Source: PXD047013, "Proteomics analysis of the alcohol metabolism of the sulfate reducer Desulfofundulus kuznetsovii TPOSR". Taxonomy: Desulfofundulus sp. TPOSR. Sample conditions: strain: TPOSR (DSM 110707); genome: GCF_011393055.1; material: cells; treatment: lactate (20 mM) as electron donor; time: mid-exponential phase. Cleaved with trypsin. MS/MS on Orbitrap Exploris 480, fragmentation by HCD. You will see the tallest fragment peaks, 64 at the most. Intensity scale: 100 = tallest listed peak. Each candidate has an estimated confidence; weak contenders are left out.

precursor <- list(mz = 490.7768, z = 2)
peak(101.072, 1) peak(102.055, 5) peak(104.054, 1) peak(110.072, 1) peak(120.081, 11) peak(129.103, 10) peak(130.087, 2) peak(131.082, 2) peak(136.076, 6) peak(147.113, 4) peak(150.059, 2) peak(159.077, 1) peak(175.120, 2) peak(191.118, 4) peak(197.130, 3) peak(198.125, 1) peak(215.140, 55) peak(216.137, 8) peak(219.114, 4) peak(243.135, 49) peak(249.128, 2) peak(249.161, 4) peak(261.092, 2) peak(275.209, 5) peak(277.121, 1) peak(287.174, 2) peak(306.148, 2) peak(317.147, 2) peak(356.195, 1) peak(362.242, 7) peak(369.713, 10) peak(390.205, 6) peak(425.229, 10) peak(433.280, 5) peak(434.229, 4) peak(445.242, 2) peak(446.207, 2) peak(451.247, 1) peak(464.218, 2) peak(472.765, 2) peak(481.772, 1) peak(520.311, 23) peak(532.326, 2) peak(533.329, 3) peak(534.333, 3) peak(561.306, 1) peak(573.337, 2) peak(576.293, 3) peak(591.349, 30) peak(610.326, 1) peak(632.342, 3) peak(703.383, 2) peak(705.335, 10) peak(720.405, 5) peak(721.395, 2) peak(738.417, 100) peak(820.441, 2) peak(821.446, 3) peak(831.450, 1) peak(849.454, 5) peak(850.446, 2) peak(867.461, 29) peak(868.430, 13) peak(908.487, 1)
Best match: LEFASASKK
Estimated confidence: very high
Elemental formula: C44H73N11O14; Calculated mass: 979.5338 Da; Protein match: Dissimilatory sulfite reductase D (DsrD) (SAMN02745219_00874, A0A1M6DA61); Observed mass: 979.539 Da; Peptide ends: one end was not made by the enzyme
What each peak is: 147.113 = y1 +K, 275.209 = y2 +K, 362.242 = y3 +S, 433.280 = y4 +A, 520.311 = y5 +S, 591.349 = y6 +A, 738.417 = y7 +F, 369.713 = y7 2+, 867.461 = y8 +E, 243.135 = b2 +LE, 390.205 = b3 +F, 129.103 = y1-H2O, 130.087 = y1-NH3, 573.337 = y6-H2O, 287.174 = y6-H2O 2+, 720.405 = y7-H2O, 721.395 = y7-NH3, 849.454 = y8-H2O, 425.229 = y8-H2O 2+, 215.140 = a2, 481.772 = parent-H2O 2+, 131.082 = int AS-CO, 159.077 = int AS, 191.118 = int FA-CO, 198.125 = int SK-H2O, 216.137 = int SK, 219.114 = int FA, 277.121 = int EF, 306.148 = int FAS, 317.147 = int ASAS, 102.055 = imm. E, 120.081 = imm. F